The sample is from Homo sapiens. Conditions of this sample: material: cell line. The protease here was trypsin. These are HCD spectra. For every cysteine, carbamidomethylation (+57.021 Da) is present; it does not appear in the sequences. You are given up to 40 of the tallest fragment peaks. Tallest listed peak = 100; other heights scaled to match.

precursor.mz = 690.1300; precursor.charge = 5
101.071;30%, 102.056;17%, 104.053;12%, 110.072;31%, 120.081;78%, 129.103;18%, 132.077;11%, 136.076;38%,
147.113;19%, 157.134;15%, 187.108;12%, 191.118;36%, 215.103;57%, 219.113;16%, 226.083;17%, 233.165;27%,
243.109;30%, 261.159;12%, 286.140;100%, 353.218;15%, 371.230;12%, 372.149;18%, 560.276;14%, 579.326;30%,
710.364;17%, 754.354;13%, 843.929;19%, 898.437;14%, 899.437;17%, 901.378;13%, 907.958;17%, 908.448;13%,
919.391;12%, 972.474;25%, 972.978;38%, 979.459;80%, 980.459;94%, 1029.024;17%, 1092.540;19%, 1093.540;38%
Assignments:
147.113	y1
843.929	y14(2+)
907.958	y15(2+)
972.474	y16(2+)
1029.024	y17(2+)
1093.540	y18(2+)
219.113	b2
919.391	b8
129.103	y1-H2O
187.108	y2-NH3
899.437	y15-NH3(2+)
901.378	b8-H2O
191.118	a2
353.218	IEK-H2O internal
371.230	IEK internal
372.149	NQE internal
101.071	Q immonium
102.056	E immonium
110.072	H immonium
120.081	F immonium
972.978	y16(2+) M+1
First choice: AFQNQENSVN[Deamidated]QEIEQFQQAIEKDKEEHGK
Match probability: 0.45
Lower-ranked matches: AFQNQENSVNQ[Deamidated]EIEQFQQAIEKDKEEHGK (prob. 0.20); AFQNQENSVNQEIEQFQQAIEKDKEEHGK picked at isotope +1 (prob. 0.15)
From protein: Structural maintenance of chromosomes protein 6 (SMC6, Q96SB8); Location: 419-447; Species: Homo sapiens; Neutral mass: 3445.614 Da